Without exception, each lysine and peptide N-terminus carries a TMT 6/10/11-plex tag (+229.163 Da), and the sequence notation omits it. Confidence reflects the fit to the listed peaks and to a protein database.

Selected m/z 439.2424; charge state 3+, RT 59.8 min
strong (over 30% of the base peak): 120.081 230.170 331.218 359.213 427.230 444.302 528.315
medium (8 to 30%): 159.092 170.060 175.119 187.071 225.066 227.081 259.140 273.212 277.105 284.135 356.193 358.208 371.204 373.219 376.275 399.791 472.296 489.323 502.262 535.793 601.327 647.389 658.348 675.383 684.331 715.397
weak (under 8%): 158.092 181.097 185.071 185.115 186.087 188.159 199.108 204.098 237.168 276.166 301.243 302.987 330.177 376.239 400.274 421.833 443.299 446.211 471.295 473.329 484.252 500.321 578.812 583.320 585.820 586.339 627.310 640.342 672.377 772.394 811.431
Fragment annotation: 175.119 (y1 +R); 276.166 (y2 +T); 373.219 (y3 +P); 502.262 (y4 +E); 601.327 (y5 +V); 658.348 (y6 +G); 359.213 (b1 +E); 472.296 (b2 +I); 715.397 (b4 +WG); 158.092 (y1-NH3); 259.140 (y2-NH3); 356.193 (y3-NH3); 484.252 (y4-H2O); 583.320 (y5-H2O); 331.218 (a1); 444.302 (a2); 159.092 (immonium W); 230.170 (tag ion)
Sequences that fit:
1) EIWGVEPTR 99%
Elemental formula: C57[13C]4H95N14[15N]O17
Calculated mass: 1314.7135 Da
Mass error: -6.2 ppm
Intensity explained: 43%
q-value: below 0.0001
Protein match: Alpha-1,4 glucan phosphorylase (PYGM, B9A9U9)
Species: Equus caballus
Residues the ladder does not order: none

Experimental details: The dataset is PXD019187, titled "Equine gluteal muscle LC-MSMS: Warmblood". Material from Equus caballus was analysed. Sample conditions: strain: Warmblood; material: gluteus medius muscle; mixed groups: myofibrillar myopathy and control horses in one TMT10 set; extract: RIPA buffer protein extract, tryptic peptides. Digestion: trypsin. The data come from Q Exactive HF.